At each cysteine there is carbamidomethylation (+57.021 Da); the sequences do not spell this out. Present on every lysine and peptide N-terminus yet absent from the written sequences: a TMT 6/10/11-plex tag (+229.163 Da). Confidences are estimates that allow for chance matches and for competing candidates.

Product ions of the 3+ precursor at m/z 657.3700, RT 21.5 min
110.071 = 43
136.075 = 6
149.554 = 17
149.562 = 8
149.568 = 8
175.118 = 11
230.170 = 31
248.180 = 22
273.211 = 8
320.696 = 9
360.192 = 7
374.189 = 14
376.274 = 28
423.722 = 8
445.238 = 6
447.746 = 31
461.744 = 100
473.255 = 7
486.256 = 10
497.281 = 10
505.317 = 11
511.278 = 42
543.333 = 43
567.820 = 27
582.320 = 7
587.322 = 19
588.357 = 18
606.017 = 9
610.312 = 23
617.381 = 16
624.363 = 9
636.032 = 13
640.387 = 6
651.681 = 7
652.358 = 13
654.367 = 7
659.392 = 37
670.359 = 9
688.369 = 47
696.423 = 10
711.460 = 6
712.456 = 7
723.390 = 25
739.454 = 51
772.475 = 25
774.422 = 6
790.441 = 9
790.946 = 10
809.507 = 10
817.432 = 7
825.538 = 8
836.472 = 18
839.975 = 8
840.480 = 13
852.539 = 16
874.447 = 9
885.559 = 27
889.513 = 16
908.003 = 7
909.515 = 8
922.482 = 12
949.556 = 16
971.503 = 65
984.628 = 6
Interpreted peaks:
- 110.071: immonium H
- 230.170: intact tag
- 376.274: y1
- 461.744: b6++
- 505.317: y2
- 511.278: b7++
- 567.820: b8++
- 587.322: b3
- 588.357: y3-CH4SO
- 624.363: b9++
- 652.358: y3
- 659.392: y4-CH4SO
- 670.359: b4-H2O
- 688.369: b4
- 723.390: y4
- 772.475: y5-CH4SO
- 836.472: y5
- 885.559: y6-CH4SO
- 922.482: b6
- 949.556: y6
- 984.628: y7-CH4SO
Potential peptides:
* IEDTPHVLLAM[Oxidation]EK (high, 99%)
Elemental formula: C82[13C]8H150N18[15N]2O26S; Error: -4.0 ppm; Explained intensity: 49%; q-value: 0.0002; Protein: Tryptophan synthase (CTHT_0000630, G0RYU7); Location: 30-42; Measured neutral mass: 1969.088 Da; Stretches of unproven order: I1-D3, P5-H6

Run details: Biological source: Thermochaetoides thermophila. Sample details: strain: CGMCC 3.17990; material: mycelium; medium: CCM medium; time: 3 days growth; temperature: 30, 50 and 55 °C mixed in one TMT set; fraction: 14. Cleaved with trypsin. Fragmentation: HCD; instrument: Q Exactive Plus.